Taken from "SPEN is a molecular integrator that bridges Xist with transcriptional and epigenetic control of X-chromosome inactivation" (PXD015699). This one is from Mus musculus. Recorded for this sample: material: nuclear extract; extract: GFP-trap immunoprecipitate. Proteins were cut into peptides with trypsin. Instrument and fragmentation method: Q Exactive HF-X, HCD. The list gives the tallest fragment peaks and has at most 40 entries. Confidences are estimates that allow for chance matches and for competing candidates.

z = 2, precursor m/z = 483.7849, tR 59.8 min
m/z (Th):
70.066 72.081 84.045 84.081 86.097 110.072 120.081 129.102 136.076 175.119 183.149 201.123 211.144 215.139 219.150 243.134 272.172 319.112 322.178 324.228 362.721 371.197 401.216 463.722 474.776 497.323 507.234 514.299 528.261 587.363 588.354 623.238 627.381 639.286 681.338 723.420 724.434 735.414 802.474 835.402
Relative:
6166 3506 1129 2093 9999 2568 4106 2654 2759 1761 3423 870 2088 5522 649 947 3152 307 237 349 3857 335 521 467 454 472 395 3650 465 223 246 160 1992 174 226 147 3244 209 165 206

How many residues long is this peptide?
A total of 8 residues.

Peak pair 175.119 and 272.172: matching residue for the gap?
The match is proline (P): gap 97.053, residue mass 97.053.

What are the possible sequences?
{"EIPLLEPR": "confident"}

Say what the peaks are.
175.119	y1
272.172	y2
401.216	y3
514.299	y4
627.381	y5
724.434	y6
362.721	y6^2+
243.134	b2
322.178	b3-H2O
215.139	a2
474.776	p-H2O^2+
183.149	internal IP-CO
211.144	internal IP
324.228	internal IPL
70.066	imm. P
84.045	imm. E-H2O
86.097	imm. L/I